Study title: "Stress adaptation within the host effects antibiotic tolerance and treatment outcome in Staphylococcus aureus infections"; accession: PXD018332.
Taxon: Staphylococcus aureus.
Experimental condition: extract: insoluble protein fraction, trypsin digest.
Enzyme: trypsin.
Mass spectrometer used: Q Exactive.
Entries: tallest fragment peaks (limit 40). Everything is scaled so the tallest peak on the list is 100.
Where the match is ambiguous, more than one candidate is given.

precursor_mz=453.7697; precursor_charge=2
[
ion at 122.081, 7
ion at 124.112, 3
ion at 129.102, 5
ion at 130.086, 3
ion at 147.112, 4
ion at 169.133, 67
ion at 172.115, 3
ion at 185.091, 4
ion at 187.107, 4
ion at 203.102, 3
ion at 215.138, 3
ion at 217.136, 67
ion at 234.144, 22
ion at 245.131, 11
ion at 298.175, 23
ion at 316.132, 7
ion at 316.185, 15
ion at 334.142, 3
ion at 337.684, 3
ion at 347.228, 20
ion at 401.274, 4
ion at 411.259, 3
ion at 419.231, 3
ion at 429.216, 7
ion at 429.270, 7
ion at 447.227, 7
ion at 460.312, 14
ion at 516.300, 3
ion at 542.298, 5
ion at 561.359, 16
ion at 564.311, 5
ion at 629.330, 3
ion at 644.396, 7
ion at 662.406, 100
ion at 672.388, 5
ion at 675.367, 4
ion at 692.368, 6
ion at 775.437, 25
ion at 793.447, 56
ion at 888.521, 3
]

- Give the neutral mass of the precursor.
  The m/z less the proton mass (1.00728), all multiplied by 2, is 905.525 Da.

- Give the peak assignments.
  147.112 [y1]; 234.144 [y2]; 347.228 [y3]; 460.312 [y4]; 561.359 [y5]; 662.406 [y6]; 793.447 [y7]; 245.131 [b2]; 447.227 [b4]; 129.102 [y1-H2O]; 130.086 [y1-NH3]; 644.396 [y6-H2O]; 775.437 [y7-H2O]; 429.216 [b4-H2O]; 542.298 [b5-H2O]; 217.136 [a2]; 419.231 [a4]; 185.091 [int TT-H2O]; 203.102 [int TT]; 215.138 [int TL]; 298.175 [int TTL-H2O]; 316.132 [int MTT-H2O]; 316.185 [int TTL]; 334.142 [int MTT]; 429.270 [int TTLL]

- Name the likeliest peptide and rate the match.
  IMTTLLSK
Confidence: very high, 99%

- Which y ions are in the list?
  y1, y2, y3, y4, y5, y6 and y7.